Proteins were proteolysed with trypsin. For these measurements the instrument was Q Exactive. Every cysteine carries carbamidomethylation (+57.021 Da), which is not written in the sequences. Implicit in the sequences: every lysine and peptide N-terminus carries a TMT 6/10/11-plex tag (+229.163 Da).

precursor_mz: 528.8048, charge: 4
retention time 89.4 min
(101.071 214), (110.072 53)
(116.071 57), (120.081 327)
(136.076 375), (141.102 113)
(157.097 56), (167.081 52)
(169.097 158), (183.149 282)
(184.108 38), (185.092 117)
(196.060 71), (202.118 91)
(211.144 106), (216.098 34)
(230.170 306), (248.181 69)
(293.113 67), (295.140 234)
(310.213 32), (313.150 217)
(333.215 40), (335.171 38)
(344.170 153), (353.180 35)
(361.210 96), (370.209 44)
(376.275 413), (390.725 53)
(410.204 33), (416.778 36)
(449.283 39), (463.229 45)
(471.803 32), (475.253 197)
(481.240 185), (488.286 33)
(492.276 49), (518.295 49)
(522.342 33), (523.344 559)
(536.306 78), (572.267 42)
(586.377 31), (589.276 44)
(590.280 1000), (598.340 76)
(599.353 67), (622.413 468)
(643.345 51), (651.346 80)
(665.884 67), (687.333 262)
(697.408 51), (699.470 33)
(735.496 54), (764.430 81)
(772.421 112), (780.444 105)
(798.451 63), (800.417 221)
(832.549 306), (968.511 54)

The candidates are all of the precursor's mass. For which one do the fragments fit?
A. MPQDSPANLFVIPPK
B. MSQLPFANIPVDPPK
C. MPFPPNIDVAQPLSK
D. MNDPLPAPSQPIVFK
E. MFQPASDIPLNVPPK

D, peptide MNDPLPAPSQPIVFK.

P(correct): 0.99
Peak annotations: 590.28 [b3]; 523.34 [y2]; 622.41 [y3]; 376.28 [y1]; 120.08 [Imm-F]; 832.55 [y5]; 230.17 [whole tag]; 183.15 [internal PL-CO]; 687.33 [b4]; 295.14 [internal PSQ-H2O]; 800.42 [b5]; 313.15 [internal PSQ]; 101.07 [Imm-Q]; 475.25 [b2]; 481.24 [internal PAPSQ]; 169.10 [internal PA]; 185.09 [internal PS]; 141.10 [internal PA-CO]; 772.42 [a5]; 211.14 [internal PL]; 361.21 [b1]; 157.10 [internal PS-CO]; 735.50 [y4]; 968.51 [b7]; 167.08 [internal PS-H2O]; 572.27 [b3-H2O]; 333.22 [a1]; 416.78 [y5^2]; 353.18 [internal PAPS]; 216.10 [internal SQ]; 410.20 [internal PSQP]; 310.21 [internal PIV]